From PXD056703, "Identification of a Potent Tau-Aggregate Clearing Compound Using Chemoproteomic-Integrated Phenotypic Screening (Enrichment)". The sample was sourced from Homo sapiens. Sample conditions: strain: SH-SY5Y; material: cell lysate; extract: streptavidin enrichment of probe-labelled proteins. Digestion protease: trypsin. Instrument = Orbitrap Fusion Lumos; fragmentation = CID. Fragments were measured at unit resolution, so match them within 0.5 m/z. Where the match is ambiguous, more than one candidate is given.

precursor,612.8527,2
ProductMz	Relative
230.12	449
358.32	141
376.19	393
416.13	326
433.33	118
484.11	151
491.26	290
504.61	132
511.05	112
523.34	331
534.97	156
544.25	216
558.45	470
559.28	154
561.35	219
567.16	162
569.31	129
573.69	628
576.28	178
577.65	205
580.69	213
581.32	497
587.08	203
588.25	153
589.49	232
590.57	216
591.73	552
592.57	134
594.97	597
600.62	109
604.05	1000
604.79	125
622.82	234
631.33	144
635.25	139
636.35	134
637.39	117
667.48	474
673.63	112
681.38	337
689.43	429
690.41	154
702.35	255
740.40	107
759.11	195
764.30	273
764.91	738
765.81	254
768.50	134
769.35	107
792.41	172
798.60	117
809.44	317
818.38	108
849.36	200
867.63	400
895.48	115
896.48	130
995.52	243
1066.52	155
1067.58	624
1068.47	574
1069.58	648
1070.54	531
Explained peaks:
376.19: y1 +K(+229.16)
523.34: y2 +F
681.38: y4 +SA
809.44: y5 +Q
416.13: b2 +(+229.16)-GE
544.25: b3 +Q
631.33: b4 +S
702.35: b5 +A
849.36: b6 +F
358.32: y1-H2O
576.28: y3-H2O
792.41: y5-NH3
604.05: precursor-H2O^2
Sequences that fit:
1. (+229.16)-GEQSAFK(+229.16) | good, 95%
Molecular formula: C49[13C]8H91N11[15N]2O16; Monoisotopic mass: 1223.6916 Da; Backbone bonds with an ion: 5 of 6; Taxon: Homo sapiens; Neutral mass: 1223.691 Da; Residues the ladder does not order: G1-E2